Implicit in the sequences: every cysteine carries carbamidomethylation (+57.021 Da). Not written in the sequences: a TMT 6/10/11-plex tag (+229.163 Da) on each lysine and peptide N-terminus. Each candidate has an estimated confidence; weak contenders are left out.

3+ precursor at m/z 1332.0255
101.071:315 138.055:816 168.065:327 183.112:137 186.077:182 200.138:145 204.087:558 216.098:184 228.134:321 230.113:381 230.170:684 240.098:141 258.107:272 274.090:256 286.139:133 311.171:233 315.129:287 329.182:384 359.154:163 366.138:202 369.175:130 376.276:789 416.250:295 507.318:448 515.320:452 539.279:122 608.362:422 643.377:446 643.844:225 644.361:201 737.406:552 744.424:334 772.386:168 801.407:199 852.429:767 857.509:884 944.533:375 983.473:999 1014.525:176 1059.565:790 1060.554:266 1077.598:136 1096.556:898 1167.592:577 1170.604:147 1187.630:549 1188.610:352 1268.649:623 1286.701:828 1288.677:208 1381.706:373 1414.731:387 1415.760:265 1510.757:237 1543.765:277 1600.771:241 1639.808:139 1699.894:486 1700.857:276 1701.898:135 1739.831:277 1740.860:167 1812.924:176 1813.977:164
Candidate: WVQTLSDQVQEGVLNTQVTQELTALMDETMK
Match confidence: very strong, 99%
Molecular formula: C167[13C]8H287N41[15N]2O58S2
Monoisotopic mass: 3993.0481 Da
Precursor mass error: +1.7 ppm
Intensity explained: 73%
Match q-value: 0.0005
Interpreted peaks: 376.276 is y1, 507.318 is y2, 608.362 is y3, 737.406 is y4, 852.429 is y5, 983.473 is y6, 1096.556 is y7, 1167.592 is y8, 1268.649 is y9, 1381.706 is y10, 1510.757 is y11, 416.250 is b1, 515.320 is b2, 643.377 is b3, 744.424 is b4, 857.509 is b5, 944.533 is b6, 1059.565 is b7, 1187.630 is b8, 1286.701 is b9, 1414.731 is b10, 1543.765 is b11, 1699.894 is b13, 1188.610 is y19-H2O++, 1170.604 is b8-NH3, 200.138 is int. VQ-CO, 216.098 is int. NT, 228.134 is int. VQ, 230.113 is int. QT, 240.098 is int. QE-H2O, 258.107 is int. QE, 286.139 is int. EGV, 311.171 is int. VQT-H2O, 315.129 is int. QEG, 329.182 is int. VQT, 359.154 is int. TQE, 101.071 is immonium Q, 230.170 is cleaved tag

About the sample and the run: The sample analysed here came from Canis lupus familiaris. Conditions of this sample: material: cerebrospinal fluid. enzyme=trypsin. Tandem mass spectra were obtained on Q Exactive Plus.